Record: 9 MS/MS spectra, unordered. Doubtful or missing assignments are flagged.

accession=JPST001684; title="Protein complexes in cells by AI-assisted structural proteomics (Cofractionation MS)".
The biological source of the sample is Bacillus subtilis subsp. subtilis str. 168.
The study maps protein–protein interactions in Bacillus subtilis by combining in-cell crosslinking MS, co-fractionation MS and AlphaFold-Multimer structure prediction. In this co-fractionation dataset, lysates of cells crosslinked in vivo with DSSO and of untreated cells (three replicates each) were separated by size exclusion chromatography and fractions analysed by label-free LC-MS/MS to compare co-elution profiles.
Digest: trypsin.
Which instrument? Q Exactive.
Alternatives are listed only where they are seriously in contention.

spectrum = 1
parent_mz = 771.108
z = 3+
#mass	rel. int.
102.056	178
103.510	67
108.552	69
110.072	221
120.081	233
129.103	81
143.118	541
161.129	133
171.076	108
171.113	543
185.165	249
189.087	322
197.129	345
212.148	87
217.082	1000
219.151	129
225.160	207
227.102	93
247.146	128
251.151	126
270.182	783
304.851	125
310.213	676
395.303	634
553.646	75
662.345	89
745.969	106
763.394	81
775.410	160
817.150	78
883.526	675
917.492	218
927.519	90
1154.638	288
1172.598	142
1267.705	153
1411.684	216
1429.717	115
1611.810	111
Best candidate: GLVLFTYLHLAAEPE(me)LAQALK (confidence 25%); or GLVLFTYLHLAAEPELAQALK(me) (confidence 10%); or other (confidence 65%)
Positional isomers that this scan does not fully resolve.
Neutral mass: 2310.302 Da
Matched peaks, assuming the first: 102.056 [imm. E], 110.072 [imm. H], 120.081 [imm. F], 129.103 [y1-18], 143.118 [a2], 171.113 [b2], 270.182 [b3], 883.526 [y8], 1154.638 [y11]

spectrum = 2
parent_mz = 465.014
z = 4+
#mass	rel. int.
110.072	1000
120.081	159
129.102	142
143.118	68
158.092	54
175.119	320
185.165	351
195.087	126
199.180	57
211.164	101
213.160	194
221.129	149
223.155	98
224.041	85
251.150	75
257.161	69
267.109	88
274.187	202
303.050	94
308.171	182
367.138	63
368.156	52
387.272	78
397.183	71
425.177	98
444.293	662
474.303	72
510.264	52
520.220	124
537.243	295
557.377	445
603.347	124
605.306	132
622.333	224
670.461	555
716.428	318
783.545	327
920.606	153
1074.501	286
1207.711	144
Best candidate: LGHNN(deam)IGTEHILLGLVR (confidence 55%); or LGHN(deam)NIGTEHILLGLVR (confidence 40%)
Positional isomers that this scan does not fully resolve.
Neutral mass: 1856.027 Da
Matched peaks, assuming the first: 110.072 [imm. H], 143.118 [a2], 158.092 [y1-17], 175.119 [y1], 185.165 [int(LV-28)], 195.087 [int(GH)], 213.160 [int(LV)], 223.155 [int(HI-28)], 251.150 [int(HI)], 257.161 [y2-17], 267.109 [int(EH)], 274.187 [y2], 308.171 [b3], 367.138 [int(HNN(deam))], 368.156 [int(TEH)], 387.272 [y3], 425.177 [int(GTEH)], 444.293 [y4], 520.220 [b5-17], 537.243 [b5], 557.377 [y5], 670.461 [y6], 783.545 [y7], 920.606 [y8], 1074.501 [b10], 1207.711 [y11]

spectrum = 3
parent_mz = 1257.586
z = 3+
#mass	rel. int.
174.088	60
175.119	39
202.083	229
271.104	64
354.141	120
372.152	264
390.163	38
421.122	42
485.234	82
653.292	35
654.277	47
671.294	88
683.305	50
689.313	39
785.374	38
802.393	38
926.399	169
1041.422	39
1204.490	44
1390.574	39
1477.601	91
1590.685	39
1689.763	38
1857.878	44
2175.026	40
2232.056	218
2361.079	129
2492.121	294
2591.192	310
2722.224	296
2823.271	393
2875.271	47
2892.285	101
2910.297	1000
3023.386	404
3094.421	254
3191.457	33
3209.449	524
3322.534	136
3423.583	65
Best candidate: not identified
Neutral mass: 3769.736 Da

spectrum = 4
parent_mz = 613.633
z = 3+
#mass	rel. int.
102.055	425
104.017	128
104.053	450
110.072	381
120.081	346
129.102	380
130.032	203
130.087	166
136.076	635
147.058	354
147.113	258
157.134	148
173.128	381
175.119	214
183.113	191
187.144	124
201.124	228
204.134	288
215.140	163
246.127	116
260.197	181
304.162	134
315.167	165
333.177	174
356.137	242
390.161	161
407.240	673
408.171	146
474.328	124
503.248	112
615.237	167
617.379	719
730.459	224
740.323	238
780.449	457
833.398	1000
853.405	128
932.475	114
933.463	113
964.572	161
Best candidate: QQDENMEALYE(me)TIIK (confidence 90%)
Modifications: methylation on E11 | Neutral mass: 1837.877 Da
Matched peaks: 102.055 [imm. E], 104.053 [imm. M], 129.102 [y1-18], 130.087 [y1-17], 136.076 [imm. Y], 147.113 [y1], 187.144 [y3(2+)], 260.197 [y2], 474.328 [y4], 615.237 [b5], 780.449 [y6], 964.572 [y8]

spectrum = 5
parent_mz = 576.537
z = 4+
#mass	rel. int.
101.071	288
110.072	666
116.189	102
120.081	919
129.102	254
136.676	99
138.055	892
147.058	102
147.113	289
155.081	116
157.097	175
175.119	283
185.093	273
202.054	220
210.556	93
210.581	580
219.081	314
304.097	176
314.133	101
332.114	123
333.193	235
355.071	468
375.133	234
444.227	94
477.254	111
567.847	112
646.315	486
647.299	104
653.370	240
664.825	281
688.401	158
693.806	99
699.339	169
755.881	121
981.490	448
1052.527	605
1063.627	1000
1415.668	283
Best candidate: DITRPFNHAFESLQPSEWK picked at isotope +1 (confidence 90%)
Modifications: none | Neutral mass: 2302.119 Da (M+1 peak)
Matched peaks: 101.071 [imm. Q], 110.072 [imm. H], 120.081 [imm. F], 129.102 [y1-18], 147.113 [y1], 157.097 [int(PS-28)], 185.093 [int(PS)], 314.133 [int(PSE)], 333.193 [y2], 444.227 [y3-18], 646.315 [y5], 664.825 [b11(2+)], 699.339 [b12-18(2+)], 755.881 [b13-18(2+)], 981.490 [b8], 1052.527 [b9], 1415.668 [b12]

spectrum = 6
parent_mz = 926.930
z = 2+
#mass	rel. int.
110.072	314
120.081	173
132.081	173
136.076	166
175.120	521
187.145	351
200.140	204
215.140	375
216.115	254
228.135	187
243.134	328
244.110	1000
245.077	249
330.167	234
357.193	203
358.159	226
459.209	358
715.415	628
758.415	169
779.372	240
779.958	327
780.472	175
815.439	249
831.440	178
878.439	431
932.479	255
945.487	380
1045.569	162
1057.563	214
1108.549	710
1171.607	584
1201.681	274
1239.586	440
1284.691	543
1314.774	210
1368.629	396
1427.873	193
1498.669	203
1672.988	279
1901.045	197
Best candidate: GWLEEMYNDGE(me)QLVR (confidence 30%); or other (confidence 70%)
Neutral mass: 1851.845 Da
Matched peaks: 136.076 [imm. Y], 175.120 [y1], 216.115 [a2], 244.110 [b2], 357.193 [b3], 715.415 [y6]

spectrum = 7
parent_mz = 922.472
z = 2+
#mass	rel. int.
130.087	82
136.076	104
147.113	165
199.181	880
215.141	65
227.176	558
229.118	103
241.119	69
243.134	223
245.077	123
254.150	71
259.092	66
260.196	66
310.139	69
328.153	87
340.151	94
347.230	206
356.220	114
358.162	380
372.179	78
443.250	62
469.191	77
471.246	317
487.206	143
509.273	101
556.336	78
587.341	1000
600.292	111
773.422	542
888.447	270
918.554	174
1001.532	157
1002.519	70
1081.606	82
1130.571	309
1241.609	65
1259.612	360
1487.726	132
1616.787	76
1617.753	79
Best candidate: IEIDIENFDHNDIKK picked at isotope +1 (confidence 75%); or other (confidence 25%)
Neutral mass: 1842.929 Da (M+1 peak)
Matched peaks: 130.087 [y1-17], 147.113 [y1], 215.141 [a2], 243.134 [b2], 340.151 [int(EID-18)], 356.220 [b3], 358.162 [int(EID)], 443.250 [a4], 471.246 [b4], 1130.571 [y9], 1241.609 [y10-18], 1259.612 [y10], 1487.726 [y12]

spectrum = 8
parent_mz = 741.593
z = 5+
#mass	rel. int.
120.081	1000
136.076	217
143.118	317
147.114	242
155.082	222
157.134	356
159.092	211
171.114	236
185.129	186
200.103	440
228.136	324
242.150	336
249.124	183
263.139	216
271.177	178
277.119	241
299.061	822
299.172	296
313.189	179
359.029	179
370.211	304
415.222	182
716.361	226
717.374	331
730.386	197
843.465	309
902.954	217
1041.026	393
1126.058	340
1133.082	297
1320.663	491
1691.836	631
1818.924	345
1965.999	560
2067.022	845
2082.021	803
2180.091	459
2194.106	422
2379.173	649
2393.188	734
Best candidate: FEAGTPIIAGAIGLGAAID(me)FLEEIGLDEISRHEHK (confidence 25%); or other (confidence 75%)
Neutral mass: 3702.929 Da
Matched peaks: 120.081 [imm. F], 147.114 [y1], 200.103 [int(AGA)], 228.136 [int(GLG)], 242.150 [int(IAG)], 249.124 [a2], 277.119 [b2], 299.172 [int(GAIG)], 313.189 [int(IAGA)], 716.361 [b7], 717.374 [y12(2+)], 902.954 [y15(2+)], 1041.026 [y17(2+)], 1133.082 [y19(2+)], 1320.663 [y11], 1691.836 [y14], 2194.106 [y18], 2393.188 [y21]

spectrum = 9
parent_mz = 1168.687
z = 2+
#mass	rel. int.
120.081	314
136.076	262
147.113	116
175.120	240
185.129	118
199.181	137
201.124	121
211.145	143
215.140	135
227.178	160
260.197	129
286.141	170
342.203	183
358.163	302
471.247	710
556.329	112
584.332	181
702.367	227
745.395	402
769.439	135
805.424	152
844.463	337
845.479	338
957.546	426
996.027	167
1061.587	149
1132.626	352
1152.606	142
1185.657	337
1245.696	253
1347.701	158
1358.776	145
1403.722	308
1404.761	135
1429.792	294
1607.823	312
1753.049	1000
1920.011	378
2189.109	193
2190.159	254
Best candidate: LIDEIPIIALLATQAE(me)GTTVIK (confidence 35%); or other (confidence 65%)
Neutral mass: 2335.359 Da
Matched peaks: 147.113 [y1], 199.181 [a2], 227.178 [b2], 260.197 [y2], 342.203 [b3], 358.163 [int(IDE)], 471.247 [b4], 584.332 [b5], 1061.587 [y10], 1132.626 [y11], 1245.696 [y12], 1358.776 [y13], 1753.049 [y17]